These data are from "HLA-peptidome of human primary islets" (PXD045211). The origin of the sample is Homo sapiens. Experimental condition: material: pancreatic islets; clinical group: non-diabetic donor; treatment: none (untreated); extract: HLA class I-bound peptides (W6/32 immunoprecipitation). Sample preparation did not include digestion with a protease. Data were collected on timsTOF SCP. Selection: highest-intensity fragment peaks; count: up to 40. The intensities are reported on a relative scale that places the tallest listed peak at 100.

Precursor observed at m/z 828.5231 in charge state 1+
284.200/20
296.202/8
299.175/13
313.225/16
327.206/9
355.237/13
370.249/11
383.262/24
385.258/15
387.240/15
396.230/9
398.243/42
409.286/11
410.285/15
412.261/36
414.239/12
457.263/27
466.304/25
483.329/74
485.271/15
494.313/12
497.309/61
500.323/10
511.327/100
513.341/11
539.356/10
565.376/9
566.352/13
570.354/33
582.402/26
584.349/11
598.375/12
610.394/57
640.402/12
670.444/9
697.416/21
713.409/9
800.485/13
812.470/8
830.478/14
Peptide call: GLIAGVVSI
Confidence: 0.65
Next best: GLLVNLSL 0.30
Another sequence also explains some of the peaks.
Assignments (first sequence):
284.200/20 b3+
296.202/8 ?
299.175/13 ?
313.225/16 ?
327.206/9 int(AGVV)
355.237/13 b4+
370.249/11 ?
383.262/24 ?
385.258/15 ?
387.240/15 ?
396.230/9 ?
398.243/42 ?
409.286/11 ?
410.285/15 ?
412.261/36 b5+
414.239/12 ?
457.263/27 ?
466.304/25 ?
483.329/74 a6+
485.271/15 ?
494.313/12 ?
497.309/61 ?
500.323/10 ?
511.327/100 b6+
513.341/11 ?
539.356/10 ?
565.376/9 ?
566.352/13 ?
570.354/33 ?
582.402/26 a7+
584.349/11 ?
598.375/12 ?
610.394/57 b7+
640.402/12 y7-H2O+
670.444/9 ?
697.416/21 b8+
713.409/9 ?
800.485/13 ?
812.470/8 ?
830.478/14 ?